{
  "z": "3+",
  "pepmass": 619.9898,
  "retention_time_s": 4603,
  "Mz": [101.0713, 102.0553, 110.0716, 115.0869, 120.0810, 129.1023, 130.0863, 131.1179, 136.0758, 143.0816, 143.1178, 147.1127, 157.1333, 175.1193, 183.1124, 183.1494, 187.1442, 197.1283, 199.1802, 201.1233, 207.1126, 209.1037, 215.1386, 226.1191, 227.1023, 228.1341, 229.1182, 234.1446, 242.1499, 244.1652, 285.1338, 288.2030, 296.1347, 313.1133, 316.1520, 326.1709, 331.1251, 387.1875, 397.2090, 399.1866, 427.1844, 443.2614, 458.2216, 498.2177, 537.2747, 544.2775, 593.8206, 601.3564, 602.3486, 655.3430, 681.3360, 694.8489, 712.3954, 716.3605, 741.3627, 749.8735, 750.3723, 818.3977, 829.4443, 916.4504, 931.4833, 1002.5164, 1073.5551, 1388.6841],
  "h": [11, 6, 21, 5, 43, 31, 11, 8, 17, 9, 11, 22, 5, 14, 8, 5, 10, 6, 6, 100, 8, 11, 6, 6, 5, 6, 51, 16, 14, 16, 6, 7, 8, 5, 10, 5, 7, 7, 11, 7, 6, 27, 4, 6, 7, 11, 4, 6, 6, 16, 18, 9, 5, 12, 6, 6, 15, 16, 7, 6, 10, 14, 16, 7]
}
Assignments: 201.1233: a2, 229.1182: b2, 120.0810: imm(F), 129.1023: y1-H2O, 147.1127: y1, 110.0716: imm(H), 681.3360: y5, 136.0758: imm(Y), 1073.5551: y9, 818.3977: y6, 234.1446: y2, 750.3723: y13-NH3 2+, 242.1499: int(IQ), 1002.5164: y8, 397.2090: y3, 130.0863: y1-NH3, 544.2775: y4, 101.0713: imm(Q), 316.1520: int(SDI), 931.4833: y7, 143.0816: int(AA), 694.8489: y12 2+, 537.2747: y9 2+, 387.1875: int(SDIA), 1388.6841: y12, 331.1251: int(QSD), 749.8735: y13-H2O 2+, 285.1338: int(HF), 115.0869: int(AA-CO), 313.1133: int(QSD-H2O), 593.8206: y10 2+
Possible peptides:
#1 DLIQSDIAALHHFYSK | firm, 99%
Modifications: none; Monoisotopic mass: 1856.9421 Da; Explained intensity: 66%; Bond coverage: 12 of 15; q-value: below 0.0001; Protein's organism: Homo sapiens
Further peaks fit a co-eluting peptide: DKFPEVIINFPDPAQK, 3+, precursor 620.00. Ions: 443.2614: y4, 655.3430: y6, 716.3605: b6, 829.4443: b7, 916.4504: y8

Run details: Source organism: Homo sapiens. VCaP cells lysed in 5% SDS, trypsin digestion (S-trap), high-pH reverse phase fractionation into 6 fractions, 2 h nanoLC-MS/MS on Q Exactive Plus, label-free quantification with MaxQuant. Recorded for this sample: strain: VCaP; material: prostate cancer cell line. Enzyme used for proteolysis: trypsin. Fragmentation was carried out by HCD, with Q Exactive Plus as the instrument.